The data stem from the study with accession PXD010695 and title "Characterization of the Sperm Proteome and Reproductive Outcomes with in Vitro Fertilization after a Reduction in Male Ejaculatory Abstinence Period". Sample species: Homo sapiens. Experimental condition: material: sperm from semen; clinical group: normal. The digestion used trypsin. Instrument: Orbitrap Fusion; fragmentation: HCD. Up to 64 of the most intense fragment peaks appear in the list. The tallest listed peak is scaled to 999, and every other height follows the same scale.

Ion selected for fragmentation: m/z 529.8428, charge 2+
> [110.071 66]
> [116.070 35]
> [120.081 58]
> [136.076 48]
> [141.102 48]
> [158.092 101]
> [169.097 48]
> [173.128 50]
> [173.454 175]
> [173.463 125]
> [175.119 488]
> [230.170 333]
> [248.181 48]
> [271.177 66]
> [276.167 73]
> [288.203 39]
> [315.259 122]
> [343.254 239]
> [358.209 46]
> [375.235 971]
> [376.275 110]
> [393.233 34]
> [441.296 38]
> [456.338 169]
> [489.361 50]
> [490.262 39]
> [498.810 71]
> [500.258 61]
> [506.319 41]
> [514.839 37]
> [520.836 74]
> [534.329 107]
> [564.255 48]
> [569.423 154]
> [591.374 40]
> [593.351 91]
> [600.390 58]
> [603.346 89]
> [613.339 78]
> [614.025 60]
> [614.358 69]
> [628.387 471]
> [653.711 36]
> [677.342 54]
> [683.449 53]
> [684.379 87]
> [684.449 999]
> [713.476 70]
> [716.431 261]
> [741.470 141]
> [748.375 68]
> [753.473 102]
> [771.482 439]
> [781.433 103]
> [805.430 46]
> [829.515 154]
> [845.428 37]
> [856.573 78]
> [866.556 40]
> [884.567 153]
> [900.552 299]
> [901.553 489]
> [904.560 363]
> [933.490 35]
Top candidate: (+229.16)-LLLDSLR [near certain, 99%]
Modifications: a TMT 6/10/11-plex tag on the N-terminus
Mass error: +1.1 ppm
Bond coverage: 6 of 6
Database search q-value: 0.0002
From protein: Alpha-1,6-mannosyl-glycoprotein 2-beta-N-acetylglucosaminyltransferase (MGAT2, Q10469)
Position in protein: 133-139
Neutral mass: 1057.671 Da
Order taken from the database: none
Peak annotations: y1-NH3 at 158.092; y1 at 175.119; cleaved tag at 230.170; y2-NH3 at 271.177; y2 at 288.203; a1 at 315.259; b1 at 343.254; y3-NH3 at 358.209; y3 at 375.235; b2 at 456.338; y4 at 490.262; parent-H2O^2 at 520.836; b3 at 569.423; y5 at 603.346; b4 at 684.449; y6 at 716.431; b5-H2O at 753.473; b5 at 771.482; a6 at 856.573; b6-H2O at 866.556; b6 at 884.567